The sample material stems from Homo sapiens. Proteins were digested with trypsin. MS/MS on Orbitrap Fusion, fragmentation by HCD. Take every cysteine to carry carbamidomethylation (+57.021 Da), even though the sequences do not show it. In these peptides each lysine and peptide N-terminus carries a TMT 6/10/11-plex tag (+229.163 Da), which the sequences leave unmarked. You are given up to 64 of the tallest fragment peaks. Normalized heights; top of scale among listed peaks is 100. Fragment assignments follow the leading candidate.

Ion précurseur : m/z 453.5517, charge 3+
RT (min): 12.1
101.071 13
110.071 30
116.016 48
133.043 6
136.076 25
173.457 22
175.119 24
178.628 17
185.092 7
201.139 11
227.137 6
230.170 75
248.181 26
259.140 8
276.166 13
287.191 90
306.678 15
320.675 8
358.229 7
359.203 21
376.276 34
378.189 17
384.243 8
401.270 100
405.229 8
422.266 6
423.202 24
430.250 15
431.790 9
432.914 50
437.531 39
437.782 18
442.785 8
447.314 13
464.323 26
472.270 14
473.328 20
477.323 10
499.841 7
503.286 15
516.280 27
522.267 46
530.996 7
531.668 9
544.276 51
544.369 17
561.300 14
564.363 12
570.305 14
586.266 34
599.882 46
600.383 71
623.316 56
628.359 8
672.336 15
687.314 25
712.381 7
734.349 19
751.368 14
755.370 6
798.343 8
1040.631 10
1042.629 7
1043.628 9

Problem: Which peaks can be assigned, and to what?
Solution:
101.071: imm Q
133.043: imm C(cam)
136.076: imm Y
175.119: y1
230.170: cleaved tag
259.140: y2-NH3
276.166: y2
287.191: b1
359.203: y3-CH4SO
384.243: b2
423.202: y3
516.280: a3
522.267: y4-CH4SO
544.276: b3
586.266: y4
623.316: y5-CH4SO
672.336: b4
687.314: y5
755.370: b5-H2O
798.343: y6-NH3

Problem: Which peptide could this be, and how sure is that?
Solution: GPCQTYM[Oxidation]TR (prob. 99%)

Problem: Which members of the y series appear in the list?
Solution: y1, y2, y3, y4 and y5.

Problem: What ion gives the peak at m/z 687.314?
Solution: You are looking at y5 at m/z 687.314, which corresponds to the last 5 residues (TYMTR), charge 1+.